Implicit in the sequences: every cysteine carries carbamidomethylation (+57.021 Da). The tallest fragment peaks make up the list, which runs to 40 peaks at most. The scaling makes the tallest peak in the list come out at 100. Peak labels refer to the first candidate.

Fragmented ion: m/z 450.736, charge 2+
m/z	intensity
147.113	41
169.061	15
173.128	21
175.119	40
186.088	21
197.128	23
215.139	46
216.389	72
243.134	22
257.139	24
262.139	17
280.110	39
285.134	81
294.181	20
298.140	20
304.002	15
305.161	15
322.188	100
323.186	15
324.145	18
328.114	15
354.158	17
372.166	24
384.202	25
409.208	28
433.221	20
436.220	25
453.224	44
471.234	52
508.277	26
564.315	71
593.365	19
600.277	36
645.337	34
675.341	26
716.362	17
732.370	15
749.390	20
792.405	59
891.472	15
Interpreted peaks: y1 = 147.11, a2 = 280.11, y2 = 294.18, y5 = 593.37
Call: CFSIVFK
How sure: probable, 90%
Modified residues: only the fixed ones | Elemental formula: C43H65N9O10S | Explained intensity: 9% | Protein match: 1-phosphatidylinositol 4,5-bisphosphate phosphodiesterase delta-1 (PLCD1, P10895) | Location: 96-102 | Neutral mass: 899.457 Da | Order not shown by the fragments: C1-F2, S3-V5
Likely co-fragmented peptide: HFSVEGQLEFR, charge 3, m/z 450.23; its peaks: y1 = 175.12, b2 = 285.13, y2 = 322.19, b3 = 372.17, b4 = 471.23, y4 = 564.32, b5 = 600.28, y6 = 749.39

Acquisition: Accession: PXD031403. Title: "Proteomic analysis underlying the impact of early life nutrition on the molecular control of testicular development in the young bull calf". Species of origin: Bos taurus. Sample conditions: material: testes parenchyma. The peptides result from digestion with trypsin. The fragmentation method was HCD, and the measurements were made on Q Exactive.